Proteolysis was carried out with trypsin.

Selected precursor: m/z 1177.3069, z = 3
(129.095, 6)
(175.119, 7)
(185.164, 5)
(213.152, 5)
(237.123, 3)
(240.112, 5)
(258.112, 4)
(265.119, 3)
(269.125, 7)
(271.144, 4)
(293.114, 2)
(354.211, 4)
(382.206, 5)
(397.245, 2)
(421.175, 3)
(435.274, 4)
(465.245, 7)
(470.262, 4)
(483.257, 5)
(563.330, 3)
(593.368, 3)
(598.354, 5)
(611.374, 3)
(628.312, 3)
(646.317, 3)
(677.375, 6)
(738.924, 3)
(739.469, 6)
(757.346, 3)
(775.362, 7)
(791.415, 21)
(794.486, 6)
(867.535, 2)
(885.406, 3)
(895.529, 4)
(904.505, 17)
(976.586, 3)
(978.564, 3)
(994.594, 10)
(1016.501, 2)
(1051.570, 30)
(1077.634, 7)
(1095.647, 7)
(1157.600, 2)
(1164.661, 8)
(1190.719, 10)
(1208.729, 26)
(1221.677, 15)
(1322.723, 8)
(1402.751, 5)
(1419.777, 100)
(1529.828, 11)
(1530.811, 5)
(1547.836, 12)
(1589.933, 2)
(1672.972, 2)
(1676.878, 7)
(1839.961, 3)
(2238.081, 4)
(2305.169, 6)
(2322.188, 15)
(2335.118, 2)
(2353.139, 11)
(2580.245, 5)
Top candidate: IVEQKPVTVTLPNGLTYEQPTGLFINNQFIR
Conf.: high
Competing matches: -
Modified residues: none | Theoretical neutral mass: 3528.8981 Da | Mass error: +0.2 ppm | Matched intensity: 82% | Precursor neutral mass: 3528.899 Da | Stretches of unproven order: I1-Q4, P6-V7, P12-G14, F29-I30
Marked peaks: 1419.78 [y12] | 1051.57 [y8] | 1208.73 [b11] | 791.42 [y6] | 904.51 [y7] | 1221.68 [y10] | 2322.19 [y20] | 1547.84 [y13] | 1529.83 [y13-H2O] | 994.59 [b9] | 1190.72 [b11-H2O] | 1322.72 [y11] | 1164.66 [y9] | 1095.65 [b10] | 1077.63 [b10-H2O] | 269.13 [int(PNG)] | 175.12 [y1] | 1676.88 [y14] | 677.38 [y5] | 794.49 [b7] | 2305.17 [y20-NH3] | 598.35 [b5] | 1402.75 [y12-NH3] | 185.16 [a2] | 483.26 [int(EQKP)] | 1530.81 [y27++] | 354.21 [int(QKP)] | 470.26 [b4] | 895.53 [b8] | 435.27 [y3] | 976.59 [b9-H2O] | 265.12 [int(TY)] | 237.12 [int(TY-CO)] | 611.37 [int(PVTVTL)] | 563.33 [y4] | 738.92 [b14++] | 1839.96 [y15] | 646.32 [int(PNGLTY)] | 421.18 [int(YEQ)] | 1672.97 [b16-H2O] | 867.54 [a8] | 1589.93 [b15] | 293.11 [int(YE)] | 397.25 [int(PVTV)]